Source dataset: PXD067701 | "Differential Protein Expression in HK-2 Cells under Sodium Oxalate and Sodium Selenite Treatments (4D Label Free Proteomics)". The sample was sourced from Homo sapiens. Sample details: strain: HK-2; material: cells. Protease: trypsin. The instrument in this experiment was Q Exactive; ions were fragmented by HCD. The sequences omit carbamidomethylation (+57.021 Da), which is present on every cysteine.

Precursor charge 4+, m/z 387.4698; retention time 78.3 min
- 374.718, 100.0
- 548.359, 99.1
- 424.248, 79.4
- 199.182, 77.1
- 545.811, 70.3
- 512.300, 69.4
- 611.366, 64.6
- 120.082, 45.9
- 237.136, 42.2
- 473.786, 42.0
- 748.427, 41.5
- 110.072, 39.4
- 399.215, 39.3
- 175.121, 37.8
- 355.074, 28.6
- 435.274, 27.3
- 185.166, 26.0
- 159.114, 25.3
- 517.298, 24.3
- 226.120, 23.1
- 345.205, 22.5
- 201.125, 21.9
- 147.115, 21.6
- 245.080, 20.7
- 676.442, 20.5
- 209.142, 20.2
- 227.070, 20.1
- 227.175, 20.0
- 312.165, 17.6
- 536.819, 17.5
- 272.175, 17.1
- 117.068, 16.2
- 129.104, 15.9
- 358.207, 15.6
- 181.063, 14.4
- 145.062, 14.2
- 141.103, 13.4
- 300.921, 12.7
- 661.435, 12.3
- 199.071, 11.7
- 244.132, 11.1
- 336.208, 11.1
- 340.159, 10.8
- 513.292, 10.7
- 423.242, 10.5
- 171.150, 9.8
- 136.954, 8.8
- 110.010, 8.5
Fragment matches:
y1	175.121
y3	399.215
y4	512.300
y5	611.366
y6	748.427
y6^2+	374.718
y7^2+	424.248
y8^2+	473.786
y9^2+	517.298
y9^3+	345.205
y10^2+	545.811
b2	245.080
b2-H2O	227.070
b3-H2O	340.159
GS-CO internal	117.068
GS internal	145.062
LS internal	201.125
VH-CO internal	209.142
VGS-H2O internal	226.120
VH internal	237.136
VGS internal	244.132
VVH internal	336.208
SVVH internal	423.242
VVHV internal	435.274
Imm-H	110.072
Top hit: EDLVGSVVHVLSHR
Confidence: 0.99
Modified residues: none
Molecular formula: C67H111N21O21
Precursor mass error: +15.3 ppm
Intensity explained: 62%
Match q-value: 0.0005
Protein's organism: Homo sapiens
Precursor neutral mass: 1545.850 Da
Specificity: one end was not made by the enzyme